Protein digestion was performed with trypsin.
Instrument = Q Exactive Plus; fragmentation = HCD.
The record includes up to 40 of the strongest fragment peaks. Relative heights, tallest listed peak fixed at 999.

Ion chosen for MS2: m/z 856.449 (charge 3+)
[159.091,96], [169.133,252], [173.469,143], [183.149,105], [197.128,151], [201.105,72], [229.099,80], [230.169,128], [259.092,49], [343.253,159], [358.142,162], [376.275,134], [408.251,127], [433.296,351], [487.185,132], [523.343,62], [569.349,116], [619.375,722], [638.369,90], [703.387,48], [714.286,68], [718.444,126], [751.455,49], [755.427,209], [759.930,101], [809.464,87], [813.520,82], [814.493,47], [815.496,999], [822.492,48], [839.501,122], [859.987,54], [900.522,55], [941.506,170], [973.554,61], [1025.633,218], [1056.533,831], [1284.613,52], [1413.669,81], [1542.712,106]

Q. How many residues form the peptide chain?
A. 17 amino acid residues.

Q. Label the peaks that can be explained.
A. 815.496 [y5] | 1056.533 [b6] | 619.375 [y3] | 433.296 [y2] | 169.133 [int PV-CO] | 1025.633 [y7] | 755.427 [b4] | 941.506 [b5] | 358.142 [int PME] | 343.253 [b1] | 197.128 [int PV] | 376.275 [y1] | 487.185 [int PMEE] | 230.169 [whole tag] | 408.251 [y5^2+] | 718.444 [y4] | 569.349 [b3] | 1542.712 [b10] | 159.091 [W immonium] | 1413.669 [b9] | 229.099 [int PM] | 201.105 [int PM-CO] | 714.286 [int PEWWD] | 259.092 [int EE]

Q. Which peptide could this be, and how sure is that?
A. (+229.16)-LPEWWDPMEEPIPVWGK(+229.16)
Assignment confidence: 99%
Next best: none close

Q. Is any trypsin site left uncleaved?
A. Count: 0.

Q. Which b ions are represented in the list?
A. b1, b3, b4, b5, b6, b9 and b10.

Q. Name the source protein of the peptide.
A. Protein kinase domain-containing protein (CTHT_0061570, G0SFC6, Chaetomium thermophilum), residues 326 to 342.

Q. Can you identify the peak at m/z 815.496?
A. Peak at m/z 815.496, assigned y5: the last 5 residues (PVWGK), charge 1+.